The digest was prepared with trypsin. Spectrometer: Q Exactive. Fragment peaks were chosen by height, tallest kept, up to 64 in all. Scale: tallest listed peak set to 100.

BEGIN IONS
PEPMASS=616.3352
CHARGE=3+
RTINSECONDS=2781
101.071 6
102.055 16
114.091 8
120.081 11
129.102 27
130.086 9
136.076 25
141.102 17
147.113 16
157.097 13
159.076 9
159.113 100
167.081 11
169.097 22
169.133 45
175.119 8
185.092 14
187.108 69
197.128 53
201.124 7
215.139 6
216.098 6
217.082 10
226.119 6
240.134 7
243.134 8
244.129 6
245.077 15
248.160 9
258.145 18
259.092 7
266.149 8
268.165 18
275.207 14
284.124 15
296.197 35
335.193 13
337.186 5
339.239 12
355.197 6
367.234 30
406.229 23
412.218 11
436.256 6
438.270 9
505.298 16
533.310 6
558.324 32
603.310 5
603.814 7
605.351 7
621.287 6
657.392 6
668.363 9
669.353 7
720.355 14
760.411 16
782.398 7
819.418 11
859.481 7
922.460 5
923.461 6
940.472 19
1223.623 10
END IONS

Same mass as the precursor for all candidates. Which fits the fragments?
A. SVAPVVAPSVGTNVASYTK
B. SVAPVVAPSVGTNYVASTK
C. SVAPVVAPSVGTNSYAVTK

SVAPVVAPSVGTNYVASTK, labeled B. Matched b and y ions by option: 9 for A, 12 for B and 9 for C.

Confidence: high, 99%
Fragment ions: 129.102 -> y1-H2O; 130.086 -> y1-NH3; 136.076 -> immonium Y; 147.113 -> y1; 157.097 -> int VG; 159.076 -> int GT; 159.113 -> a2; 167.081 -> int PS-H2O; 169.097 -> b2-H2O; 169.133 -> int PV-CO; 185.092 -> int PS; 187.108 -> b2; 197.128 -> int PV; 216.098 -> int TN; 226.119 -> int SVG-H2O; 240.134 -> b3-H2O; 244.129 -> int SVG; 248.160 -> y2; 258.145 -> b3; 268.165 -> int VAP; 296.197 -> int PVV; 335.193 -> y3; 337.186 -> b4-H2O; 355.197 -> b4; 367.234 -> int VAPV; 406.229 -> y4; 436.256 -> b5-H2O; 505.298 -> y5; 603.310 -> y12-H2O 2+; 603.814 -> y12-H2O 2+ isotope; 668.363 -> y6; 782.398 -> y7; 922.460 -> y9-H2O; 923.461 -> y9-H2O isotope; 940.472 -> y9; 1223.623 -> y12